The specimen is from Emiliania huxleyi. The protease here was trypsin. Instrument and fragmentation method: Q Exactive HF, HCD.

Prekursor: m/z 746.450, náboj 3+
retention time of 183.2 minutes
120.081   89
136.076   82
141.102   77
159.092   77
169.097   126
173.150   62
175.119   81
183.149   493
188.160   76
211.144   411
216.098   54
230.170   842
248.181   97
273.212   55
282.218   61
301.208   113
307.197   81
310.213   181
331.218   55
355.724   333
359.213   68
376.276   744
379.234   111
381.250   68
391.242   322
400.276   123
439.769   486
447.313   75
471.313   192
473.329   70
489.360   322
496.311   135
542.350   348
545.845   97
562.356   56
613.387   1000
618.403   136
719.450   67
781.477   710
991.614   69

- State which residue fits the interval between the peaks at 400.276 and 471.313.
  It works out to 71.037, which fits alanine (A) (residue mass 71.037).

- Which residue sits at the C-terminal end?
  K, that is, lysine.

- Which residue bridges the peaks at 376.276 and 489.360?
  Peak-to-peak difference 113.084; matches leucine or isoleucine (L/I), residue mass 113.084.

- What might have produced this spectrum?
  1. (tmt)-AVAAAPAPLVAAATNTELK(tmt), 99%

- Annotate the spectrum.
  613.387 = b5, 230.170 = tag ion, 376.276 = y1, 781.477 = b7, 183.149 = internal PL-CO, 211.144 = internal PL, 542.350 = b4, 489.360 = y2, 471.313 = b3, 310.213 = internal PLV, 618.403 = y3, 169.097 = internal AP, 400.276 = b2, 301.208 = b1, 379.234 = internal PAPL, 141.102 = internal AP-CO, 991.614 = b9, 381.250 = internal APLV, 719.450 = y4, 273.212 = a1, 216.098 = internal TN